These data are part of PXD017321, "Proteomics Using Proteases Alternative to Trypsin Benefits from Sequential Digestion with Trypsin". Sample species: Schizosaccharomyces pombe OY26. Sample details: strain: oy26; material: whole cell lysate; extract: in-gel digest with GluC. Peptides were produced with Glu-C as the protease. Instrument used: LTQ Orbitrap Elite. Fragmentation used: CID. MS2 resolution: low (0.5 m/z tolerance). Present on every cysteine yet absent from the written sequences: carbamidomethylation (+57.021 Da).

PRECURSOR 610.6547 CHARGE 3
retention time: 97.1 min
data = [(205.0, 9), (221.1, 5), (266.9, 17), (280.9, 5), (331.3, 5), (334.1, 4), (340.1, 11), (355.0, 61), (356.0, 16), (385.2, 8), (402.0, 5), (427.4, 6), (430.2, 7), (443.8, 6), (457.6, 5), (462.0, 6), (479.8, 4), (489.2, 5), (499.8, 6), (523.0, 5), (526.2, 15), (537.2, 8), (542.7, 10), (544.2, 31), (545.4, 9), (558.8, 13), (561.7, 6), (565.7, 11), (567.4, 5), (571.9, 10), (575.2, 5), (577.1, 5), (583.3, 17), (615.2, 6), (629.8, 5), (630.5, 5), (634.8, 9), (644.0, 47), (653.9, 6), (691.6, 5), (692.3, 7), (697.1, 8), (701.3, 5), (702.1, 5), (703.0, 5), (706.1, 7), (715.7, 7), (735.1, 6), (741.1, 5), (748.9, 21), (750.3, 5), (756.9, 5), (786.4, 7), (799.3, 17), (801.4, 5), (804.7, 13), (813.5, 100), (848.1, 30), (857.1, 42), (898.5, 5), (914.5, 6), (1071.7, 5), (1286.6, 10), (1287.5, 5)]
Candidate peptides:
* SQDVGSKVISDVAPLESV (confident, 99%)
Modified residues: none; Calculated mass: 1828.9418 Da; Bonds covered: 11 of 17; Protein: Small ribosomal subunit protein eS1A (rps101, Q09781); Protein positions: 235-252; Protein's organism: Schizosaccharomyces pombe; Order taken from the database: S1-D3, G5-K7, S10-D11, P14-L15
What each peak is: 813.5 = b16(2+); 644.0 = b13(2+); 857.1 = b17(2+); 544.2 = y5; 848.1 = b17-18(2+); 748.9 = b15(2+); 799.3 = y16-18(2+) or y16-17(2+); 526.2 = y5-18; 558.8 = b11(2+); 1286.6 = b13; 634.8 = b13-18(2+); 205.0 = y2; 545.4 = y5 isotope; 430.2 = b4; 914.5 = b9; 615.2 = y6; 1287.5 = b13 isotope; 898.5 = y9-18; 331.3 = b3; 750.3 = y15(2+); 702.1 = b7; 801.4 = b8; 334.1 = y3